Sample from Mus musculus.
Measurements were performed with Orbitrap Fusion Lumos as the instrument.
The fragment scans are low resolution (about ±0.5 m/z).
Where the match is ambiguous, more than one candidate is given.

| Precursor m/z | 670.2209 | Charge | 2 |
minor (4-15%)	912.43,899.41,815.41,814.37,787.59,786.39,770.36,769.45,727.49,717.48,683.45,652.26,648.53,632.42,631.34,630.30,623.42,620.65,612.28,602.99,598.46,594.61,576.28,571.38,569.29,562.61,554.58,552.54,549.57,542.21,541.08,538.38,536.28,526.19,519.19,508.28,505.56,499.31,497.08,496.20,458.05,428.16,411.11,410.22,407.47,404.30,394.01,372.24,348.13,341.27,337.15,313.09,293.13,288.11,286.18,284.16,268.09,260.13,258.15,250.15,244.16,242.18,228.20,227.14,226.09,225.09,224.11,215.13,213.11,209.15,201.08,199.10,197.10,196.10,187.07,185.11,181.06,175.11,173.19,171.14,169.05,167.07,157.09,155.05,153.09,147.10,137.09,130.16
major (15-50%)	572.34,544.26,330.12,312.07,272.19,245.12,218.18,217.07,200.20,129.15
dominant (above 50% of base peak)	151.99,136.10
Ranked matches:
#1 DELS[Phospho]S[Phospho]EDGEAK	99%
PTMs: phosphorylation on S4 and phosphorylation on S5
Theoretical neutral mass: 1338.4266 Da
Error: +0.5 ppm
Source protein: Ribosome quality control complex subunit NEMF (Nemf, Q8CCP0)
Residues: 734-744
Residues whose order the peaks leave open: D1-E2, L3-E6, G8-A10
Fragment ions: 217.07 = a2 | 245.12 = b2 | 200.20 = y2-H2O | 129.15 = y1-H2O | 330.12 = a3 or y3-NH3 | 147.10 = y1 | 630.30 = y6-H2O | 404.30 = y4 | 519.19 = y5